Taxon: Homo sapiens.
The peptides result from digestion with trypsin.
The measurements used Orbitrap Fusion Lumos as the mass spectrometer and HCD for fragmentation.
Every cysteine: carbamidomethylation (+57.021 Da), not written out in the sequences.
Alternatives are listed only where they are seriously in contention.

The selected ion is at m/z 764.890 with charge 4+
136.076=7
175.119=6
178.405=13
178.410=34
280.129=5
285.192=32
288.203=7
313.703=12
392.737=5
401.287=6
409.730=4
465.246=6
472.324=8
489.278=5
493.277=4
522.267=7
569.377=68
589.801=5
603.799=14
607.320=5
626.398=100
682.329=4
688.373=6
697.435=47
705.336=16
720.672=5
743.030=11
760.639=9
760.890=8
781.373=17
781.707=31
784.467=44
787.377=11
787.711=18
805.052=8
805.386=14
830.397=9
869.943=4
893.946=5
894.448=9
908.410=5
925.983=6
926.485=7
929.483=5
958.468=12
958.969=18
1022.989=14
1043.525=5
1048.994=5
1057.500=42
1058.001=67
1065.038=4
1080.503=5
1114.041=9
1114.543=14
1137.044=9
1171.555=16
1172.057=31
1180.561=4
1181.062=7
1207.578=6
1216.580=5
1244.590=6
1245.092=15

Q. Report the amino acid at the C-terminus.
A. Arginine, R.

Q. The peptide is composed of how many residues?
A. 29 residues long.

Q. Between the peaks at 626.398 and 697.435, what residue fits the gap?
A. The step is 71.037; alanine (A) has residue mass 71.037 and matches it.

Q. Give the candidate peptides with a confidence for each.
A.
* LEIHGGPPQNYIASHTAEES(fo)LSAGPAILR (good)

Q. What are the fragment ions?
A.
175.119 y1
288.203 y2
401.287 y3
472.324 y4
569.377 y5
285.192 y5(2+)
626.398 y6
313.703 y6(2+)
697.435 y7
784.467 y8
392.737 y8(2+)
925.983 y18(2+)
493.277 b4
607.320 b6
929.483 b9
465.246 b9(2+)
1043.525 b10
522.267 b10(2+)
603.799 b11(2+)
893.946 b17(2+)
958.468 b18(2+)
1022.989 b19(2+)
682.329 b19(3+)
1080.503 b20(2+)
720.672 b20(3+)
1137.044 b21(2+)
1180.561 b22(2+)
787.377 b22(3+)
1244.590 b24(2+)
1171.555 b22-H2O(2+)
1172.057 b22-NH3(2+)
760.639 precursor-NH3(4+)
136.076 imm(Y)
760.890 precursor-NH3(4+) iso1
787.711 b22(3+) iso1
894.448 b17(2+) iso1
926.485 y18(2+) iso1
958.969 b18(2+) iso1
1181.062 b22(2+) iso1
1245.092 b24(2+) iso1

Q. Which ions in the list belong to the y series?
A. y1, y2, y3, y4, y5, y6, y7, y8 and y18.

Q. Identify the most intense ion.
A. At m/z 626.398: y6, corresponding to the last 6 residues (GPAILR), charge 1+.

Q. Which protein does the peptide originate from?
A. DmX-like protein 1 (DMXL1, Q9Y485), residues 2541 to 2569.

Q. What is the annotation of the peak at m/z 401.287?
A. Assignment for m/z 401.287: y3, i.e. the last 3 residues (ILR), charge 1+.